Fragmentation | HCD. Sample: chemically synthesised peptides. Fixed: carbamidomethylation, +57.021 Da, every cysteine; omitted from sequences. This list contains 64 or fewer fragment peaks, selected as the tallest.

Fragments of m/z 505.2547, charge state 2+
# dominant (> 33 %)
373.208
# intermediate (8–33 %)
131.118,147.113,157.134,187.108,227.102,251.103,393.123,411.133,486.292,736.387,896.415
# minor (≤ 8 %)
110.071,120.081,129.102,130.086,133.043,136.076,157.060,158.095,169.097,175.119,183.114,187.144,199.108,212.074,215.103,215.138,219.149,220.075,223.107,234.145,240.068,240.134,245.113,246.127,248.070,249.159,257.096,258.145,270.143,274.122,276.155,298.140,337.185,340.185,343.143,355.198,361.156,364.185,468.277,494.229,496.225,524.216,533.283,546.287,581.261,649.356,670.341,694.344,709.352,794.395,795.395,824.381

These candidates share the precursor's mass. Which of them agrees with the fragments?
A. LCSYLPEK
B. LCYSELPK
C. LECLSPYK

A

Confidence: 0.99
Annotation: 129.102 y1-H2O+, 130.086 y1-NH3+, 133.043 immonium C(cam), 136.076 immonium Y, 147.113 y1+, 199.108 PE-CO internal, 220.075 CS-CO internal, 223.107 SY-CO internal, 227.102 PE internal, 246.127 a2+, 248.070 CS internal, 251.103 SY internal, 258.145 y2-H2O+, 274.122 b2+, 276.155 y2+, 340.185 LPE internal, 343.143 b3-H2O+, 355.198 y3-H2O+, 361.156 b3+, 364.185 SYL internal, 373.208 y3+, 393.123 CSY-H2O internal, 411.133 CSY internal, 468.277 y4-H2O+, 486.292 y4+, 496.225 a4+, 524.216 b4+, 649.356 y5+, 736.387 y6+, 896.415 y7+